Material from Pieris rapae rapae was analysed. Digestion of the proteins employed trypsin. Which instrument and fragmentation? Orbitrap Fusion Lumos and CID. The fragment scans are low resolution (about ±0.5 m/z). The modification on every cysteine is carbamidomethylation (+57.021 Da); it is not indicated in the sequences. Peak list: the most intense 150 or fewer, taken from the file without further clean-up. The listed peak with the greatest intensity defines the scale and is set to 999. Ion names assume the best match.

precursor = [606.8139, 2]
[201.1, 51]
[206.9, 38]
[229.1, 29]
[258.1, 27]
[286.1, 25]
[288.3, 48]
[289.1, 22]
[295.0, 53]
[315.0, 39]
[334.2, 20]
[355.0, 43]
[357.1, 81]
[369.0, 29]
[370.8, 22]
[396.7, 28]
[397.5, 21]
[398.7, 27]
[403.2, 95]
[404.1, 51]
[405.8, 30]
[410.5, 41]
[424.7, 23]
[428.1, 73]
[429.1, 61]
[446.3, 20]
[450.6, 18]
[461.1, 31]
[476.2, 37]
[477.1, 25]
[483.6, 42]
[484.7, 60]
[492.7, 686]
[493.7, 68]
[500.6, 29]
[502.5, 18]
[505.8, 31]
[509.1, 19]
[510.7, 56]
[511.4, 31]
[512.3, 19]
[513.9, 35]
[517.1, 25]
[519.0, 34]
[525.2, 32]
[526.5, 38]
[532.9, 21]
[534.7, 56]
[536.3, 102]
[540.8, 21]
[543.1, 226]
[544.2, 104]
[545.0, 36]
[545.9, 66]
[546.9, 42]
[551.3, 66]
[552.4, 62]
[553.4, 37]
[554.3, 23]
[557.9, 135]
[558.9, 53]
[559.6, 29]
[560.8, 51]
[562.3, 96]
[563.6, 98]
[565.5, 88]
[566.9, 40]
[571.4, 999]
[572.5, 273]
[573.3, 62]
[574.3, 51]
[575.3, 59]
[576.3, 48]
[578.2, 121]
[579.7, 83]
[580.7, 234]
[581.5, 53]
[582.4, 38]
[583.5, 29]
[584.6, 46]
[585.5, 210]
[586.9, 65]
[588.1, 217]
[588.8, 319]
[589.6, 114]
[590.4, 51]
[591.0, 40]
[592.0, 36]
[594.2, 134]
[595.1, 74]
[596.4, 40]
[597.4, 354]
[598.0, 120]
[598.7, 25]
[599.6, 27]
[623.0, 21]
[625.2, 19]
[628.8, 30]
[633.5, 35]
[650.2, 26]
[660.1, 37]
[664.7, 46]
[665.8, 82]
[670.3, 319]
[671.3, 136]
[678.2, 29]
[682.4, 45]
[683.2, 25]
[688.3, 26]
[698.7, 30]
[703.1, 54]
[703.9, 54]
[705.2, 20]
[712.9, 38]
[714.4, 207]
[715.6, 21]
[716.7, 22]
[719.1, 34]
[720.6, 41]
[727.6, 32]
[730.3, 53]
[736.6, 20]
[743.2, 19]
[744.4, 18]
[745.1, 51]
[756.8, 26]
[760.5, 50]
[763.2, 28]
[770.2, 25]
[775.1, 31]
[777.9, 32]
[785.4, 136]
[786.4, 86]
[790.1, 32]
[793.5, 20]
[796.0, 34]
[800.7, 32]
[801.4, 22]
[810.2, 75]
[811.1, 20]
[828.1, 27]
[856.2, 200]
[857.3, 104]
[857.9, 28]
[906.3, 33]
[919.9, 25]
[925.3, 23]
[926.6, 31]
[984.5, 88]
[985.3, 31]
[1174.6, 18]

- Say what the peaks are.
  y3 = 403.2; y6 = 670.3; y7 = 785.4; y8 = 856.2; y9 = 984.5; y9++ = 492.7; b2 = 229.1; b3 = 357.1; b4 = 428.1; b5 = 543.1; b8 = 810.2; b9 = 925.3; b5-H2O = 525.2; a2 = 201.1; prec-H2O++ = 597.4; b5 isotope = 544.2; y6 isotope = 671.3; y7 isotope = 786.4; b8 isotope = 811.1; y8 isotope = 857.3; y9 isotope = 985.3

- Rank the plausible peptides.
  DIQADPAVDLR 99%

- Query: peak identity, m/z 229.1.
  It is b2 at m/z 229.1: the first 2 residues (DI), charge 1+.